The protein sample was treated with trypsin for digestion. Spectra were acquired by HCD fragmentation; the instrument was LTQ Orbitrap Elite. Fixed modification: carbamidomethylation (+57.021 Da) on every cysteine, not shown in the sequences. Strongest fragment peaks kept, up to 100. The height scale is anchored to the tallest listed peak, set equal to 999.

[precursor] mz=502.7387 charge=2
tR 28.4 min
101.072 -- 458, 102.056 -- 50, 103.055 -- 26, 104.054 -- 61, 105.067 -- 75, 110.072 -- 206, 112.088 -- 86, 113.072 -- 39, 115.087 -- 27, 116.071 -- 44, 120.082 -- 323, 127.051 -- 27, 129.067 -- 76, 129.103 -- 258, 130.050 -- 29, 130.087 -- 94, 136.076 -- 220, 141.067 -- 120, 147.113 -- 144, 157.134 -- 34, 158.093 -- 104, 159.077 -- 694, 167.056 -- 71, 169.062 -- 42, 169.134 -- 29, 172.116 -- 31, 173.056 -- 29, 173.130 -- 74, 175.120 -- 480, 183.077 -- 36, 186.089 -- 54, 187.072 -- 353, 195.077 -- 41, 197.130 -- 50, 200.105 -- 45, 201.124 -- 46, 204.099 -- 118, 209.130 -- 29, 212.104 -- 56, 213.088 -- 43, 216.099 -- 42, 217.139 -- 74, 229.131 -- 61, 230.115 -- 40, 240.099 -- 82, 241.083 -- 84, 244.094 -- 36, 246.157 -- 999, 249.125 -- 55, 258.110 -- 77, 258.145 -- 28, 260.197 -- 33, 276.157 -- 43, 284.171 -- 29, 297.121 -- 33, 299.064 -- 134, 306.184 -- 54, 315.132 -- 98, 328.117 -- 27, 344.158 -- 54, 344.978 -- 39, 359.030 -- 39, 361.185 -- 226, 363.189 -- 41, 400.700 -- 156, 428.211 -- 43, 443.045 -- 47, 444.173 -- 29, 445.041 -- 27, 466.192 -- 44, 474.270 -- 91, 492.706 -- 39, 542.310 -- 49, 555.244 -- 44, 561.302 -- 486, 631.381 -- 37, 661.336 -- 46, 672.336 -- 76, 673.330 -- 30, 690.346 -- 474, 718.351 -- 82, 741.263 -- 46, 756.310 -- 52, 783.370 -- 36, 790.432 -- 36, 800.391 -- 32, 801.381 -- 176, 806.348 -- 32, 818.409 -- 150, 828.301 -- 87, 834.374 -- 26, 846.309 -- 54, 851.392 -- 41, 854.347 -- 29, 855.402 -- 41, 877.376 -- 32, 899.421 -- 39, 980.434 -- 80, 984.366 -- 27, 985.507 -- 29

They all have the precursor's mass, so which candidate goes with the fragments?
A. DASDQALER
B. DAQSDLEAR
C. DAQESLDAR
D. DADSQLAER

DAQESLDAR, candidate C. Matched ions (b and y): 3 for A, 6 for B, 10 for C and 3 for D.

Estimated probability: 0.99
Explained peaks: 101.072: imm. Q, 102.056: imm. E, 112.088: imm. R-17, 158.093: y_1-17, 159.077: a_2, 169.062: b_2-18, 173.130: internal SL-28, 175.120: y_1, 187.072: b_2, 200.105: internal AQ, 201.124: internal SL, 229.131: y_2-17, 230.115: internal QE-28, 240.099: internal QE-18, 246.157: y_2, 258.110: internal QE, 297.121: b_3-18, 315.132: b_3, 344.158: y_3-17, 361.185: y_3, 400.700: y_7-18^2, 444.173: b_4, 474.270: y_4, 561.302: y_5, 672.336: y_6-18, 690.346: y_6, 800.391: y_7-18, 801.381: y_7-17, 818.409: y_7